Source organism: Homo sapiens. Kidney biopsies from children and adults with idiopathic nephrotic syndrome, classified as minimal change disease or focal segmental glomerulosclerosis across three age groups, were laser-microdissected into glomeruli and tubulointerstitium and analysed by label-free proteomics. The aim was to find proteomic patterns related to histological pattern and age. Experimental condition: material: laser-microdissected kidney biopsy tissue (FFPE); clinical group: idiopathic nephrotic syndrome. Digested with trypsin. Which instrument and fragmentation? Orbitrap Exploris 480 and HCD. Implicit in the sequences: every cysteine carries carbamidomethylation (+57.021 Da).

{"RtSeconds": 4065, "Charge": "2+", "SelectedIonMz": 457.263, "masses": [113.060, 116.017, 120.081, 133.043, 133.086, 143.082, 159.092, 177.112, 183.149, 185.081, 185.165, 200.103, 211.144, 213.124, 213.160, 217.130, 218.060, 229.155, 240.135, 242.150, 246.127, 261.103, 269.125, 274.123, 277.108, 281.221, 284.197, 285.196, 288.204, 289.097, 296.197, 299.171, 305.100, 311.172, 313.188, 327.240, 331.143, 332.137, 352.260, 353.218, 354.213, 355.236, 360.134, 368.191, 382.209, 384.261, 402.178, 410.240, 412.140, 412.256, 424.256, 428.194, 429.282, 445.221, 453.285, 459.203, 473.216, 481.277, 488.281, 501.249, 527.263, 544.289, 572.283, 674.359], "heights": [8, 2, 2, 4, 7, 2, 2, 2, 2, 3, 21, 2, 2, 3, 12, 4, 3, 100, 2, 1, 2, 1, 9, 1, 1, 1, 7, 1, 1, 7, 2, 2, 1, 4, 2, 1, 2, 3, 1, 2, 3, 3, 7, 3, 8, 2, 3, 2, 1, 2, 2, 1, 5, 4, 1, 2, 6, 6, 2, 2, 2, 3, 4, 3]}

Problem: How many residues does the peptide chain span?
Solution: A total of 9 residues.

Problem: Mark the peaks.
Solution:
- y2+ +PL, 229.155
- b2+ +IV, 213.160
- b3+ +A, 284.197
- b4+ +A, 355.236
- b5+ +G, 412.256
- b6+ +C, 572.283
- y2-H2O+, 211.144
- a2+, 185.165
- a4+, 327.240
- a5+, 384.261
- a6+, 544.289
- int. AA, 143.082
- int. AAG, 200.103
- int. GC, 218.060
- int. VAA, 242.150
- int. CI-CO, 246.127
- int. CI, 274.123
- int. AGC, 289.097
- int. VAAG, 299.171
- int. GCI, 331.143
- int. AAGC, 360.134
- int. AGCI, 402.178
- int. GCIP, 428.194
- Imm-C(cam), 133.043

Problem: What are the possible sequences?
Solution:
1. IVAAGCIPL [near certain, 99%]

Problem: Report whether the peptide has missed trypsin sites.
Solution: Count: 0.